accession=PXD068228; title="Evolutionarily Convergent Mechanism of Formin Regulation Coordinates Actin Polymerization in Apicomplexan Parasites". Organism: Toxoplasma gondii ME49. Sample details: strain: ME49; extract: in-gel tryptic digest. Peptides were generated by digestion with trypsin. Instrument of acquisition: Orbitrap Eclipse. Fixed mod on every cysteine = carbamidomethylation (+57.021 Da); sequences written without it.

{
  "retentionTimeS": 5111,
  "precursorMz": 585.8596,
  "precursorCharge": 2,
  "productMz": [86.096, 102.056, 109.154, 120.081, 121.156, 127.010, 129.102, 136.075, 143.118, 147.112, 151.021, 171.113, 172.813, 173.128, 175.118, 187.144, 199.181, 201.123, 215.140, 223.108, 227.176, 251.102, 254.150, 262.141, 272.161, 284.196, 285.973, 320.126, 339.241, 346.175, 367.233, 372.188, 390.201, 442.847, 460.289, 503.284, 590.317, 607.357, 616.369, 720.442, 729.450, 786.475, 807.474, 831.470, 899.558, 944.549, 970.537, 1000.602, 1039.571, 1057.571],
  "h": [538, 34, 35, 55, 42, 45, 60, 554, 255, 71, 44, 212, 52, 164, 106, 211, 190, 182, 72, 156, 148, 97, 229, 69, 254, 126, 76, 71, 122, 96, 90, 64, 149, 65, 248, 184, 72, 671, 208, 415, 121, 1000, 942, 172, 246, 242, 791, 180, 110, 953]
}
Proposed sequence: GLTIGLILQDK (prob. 99%)
Elemental formula: C53H95N13O16 | Bond coverage: 9 of 10 | Neutral mass: 1169.705 Da | Stretches of unproven order: G1-L2
Identified fragments: immonium L/I 86.096; y1-H2O 129.102; a2 143.118; y1 147.112; b2 171.113; b3-H2O 254.150; y2 262.141; b3 272.161; internal IGL 284.196; b4-H2O 367.233; y3-H2O 372.188; y3 390.201; y4 503.284; y5 616.369; y6 729.450; y7 786.475; y8 899.558; y9 1000.602